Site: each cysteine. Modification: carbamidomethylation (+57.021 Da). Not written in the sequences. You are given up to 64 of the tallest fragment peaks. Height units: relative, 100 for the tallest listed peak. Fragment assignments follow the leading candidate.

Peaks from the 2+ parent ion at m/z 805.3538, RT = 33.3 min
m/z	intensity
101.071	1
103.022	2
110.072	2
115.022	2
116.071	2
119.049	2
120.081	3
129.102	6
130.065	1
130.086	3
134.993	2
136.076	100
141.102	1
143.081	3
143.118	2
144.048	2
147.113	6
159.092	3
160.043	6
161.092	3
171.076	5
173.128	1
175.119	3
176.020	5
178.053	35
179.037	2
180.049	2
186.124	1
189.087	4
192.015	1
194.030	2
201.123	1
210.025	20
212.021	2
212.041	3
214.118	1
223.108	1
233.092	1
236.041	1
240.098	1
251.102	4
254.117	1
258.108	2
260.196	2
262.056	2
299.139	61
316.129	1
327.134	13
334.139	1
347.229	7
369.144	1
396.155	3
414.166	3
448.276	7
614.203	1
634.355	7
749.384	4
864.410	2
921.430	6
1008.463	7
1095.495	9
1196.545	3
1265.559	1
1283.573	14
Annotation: y1 = 147.113, y2 = 260.196, y3 = 347.229, y4 = 448.276, y5 = 634.355, y6 = 749.384, y7 = 864.410, y8 = 921.430, y9 = 1008.463, y10 = 1095.495, y11 = 1196.545, y12 = 1283.573, b2 = 327.134, b3 = 414.166, y1-H2O = 129.102, y1-NH3 = 130.086, y12-H2O = 1265.559, b3-H2O = 396.155, a2 = 299.139, ST-CO internal = 161.092, ST-H2O internal = 171.076, SL-CO internal = 173.128, ST internal = 189.087, SL internal = 201.123, YS-CO internal = 223.108, YS-H2O internal = 233.092, YS internal = 251.102, imm. Y = 136.076, imm. W = 159.092
Proposed peptide: YYSTSSGDDWTSLK (prob. 0.99)
Modifications: none
Elemental formula: C71H100N16O27
Mass error: -0.8 ppm
Explained intensity: 70%
Bonds covered: 12 of 13
Neutral mass: 1608.693 Da

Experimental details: Derived from Macrostomum lignano. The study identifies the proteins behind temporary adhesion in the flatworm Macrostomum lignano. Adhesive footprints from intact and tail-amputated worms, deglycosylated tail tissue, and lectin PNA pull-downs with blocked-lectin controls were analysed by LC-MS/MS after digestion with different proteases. Experimental condition: strain: DV1; material: adhesive footprints. Protein digestion was performed with trypsin. The instrument was Q Exactive, and the fragmentation method was HCD.